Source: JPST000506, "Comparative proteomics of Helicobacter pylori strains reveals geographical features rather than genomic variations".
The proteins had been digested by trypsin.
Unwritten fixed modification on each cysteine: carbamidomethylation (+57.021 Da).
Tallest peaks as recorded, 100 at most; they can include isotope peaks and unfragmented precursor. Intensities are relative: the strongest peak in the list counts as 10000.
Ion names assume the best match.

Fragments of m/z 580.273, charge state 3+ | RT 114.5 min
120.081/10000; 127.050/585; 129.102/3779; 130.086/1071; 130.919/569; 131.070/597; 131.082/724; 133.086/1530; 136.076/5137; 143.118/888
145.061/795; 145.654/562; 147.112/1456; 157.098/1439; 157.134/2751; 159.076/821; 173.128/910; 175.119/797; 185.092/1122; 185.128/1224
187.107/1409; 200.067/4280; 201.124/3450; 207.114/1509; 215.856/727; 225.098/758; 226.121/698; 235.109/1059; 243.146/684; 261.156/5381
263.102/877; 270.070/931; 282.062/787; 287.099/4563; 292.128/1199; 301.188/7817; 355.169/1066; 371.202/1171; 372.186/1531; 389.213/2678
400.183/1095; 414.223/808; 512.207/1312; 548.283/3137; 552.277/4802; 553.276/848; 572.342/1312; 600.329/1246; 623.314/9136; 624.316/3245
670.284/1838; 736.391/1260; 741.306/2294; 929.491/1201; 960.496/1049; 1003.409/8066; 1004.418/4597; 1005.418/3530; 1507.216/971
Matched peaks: [(120.081, "imm F"), (129.102, "y1-H2O+"), (130.086, "y1-NH3+"), (131.082, "y2++"), (136.076, "imm Y"), (147.112, "y1+"), (157.134, "internal IA-CO"), (159.076, "b2+"), (185.128, "internal IA"), (207.114, "internal AY-CO"), (235.109, "internal AY"), (243.146, "y2-H2O+"), (261.156, "y2+"), (263.102, "internal FD"), (292.128, "internal YQ"), (371.202, "y3-H2O+"), (372.186, "y3-NH3+"), (389.213, "y3+"), (512.207, "b5+"), (552.277, "y4+"), (553.276, "y4+ 13C"), (623.314, "y5+"), (624.316, "y5+ 13C"), (670.284, "b7+"), (736.391, "y6+"), (741.306, "b8+"), (1003.409, "b10+"), (1004.418, "b10+ 13C"), (1005.418, "b10+ 13C2")]
Putative peptide: ASTDHGTAFDIAYQNK
Chance of being right: 99%
Modifications: none
Molecular formula: C75H111N21O27
Calculated monoisotopic mass: 1737.7958 Da
Share of listed intensity explained: 64%
Cleavages seen: 10 of 15
Protein: 4-hydroxythreonine-4-phosphate dehydrogenase (pdxA, Q9ZJ28)
Protein's organism: Helicobacter pylori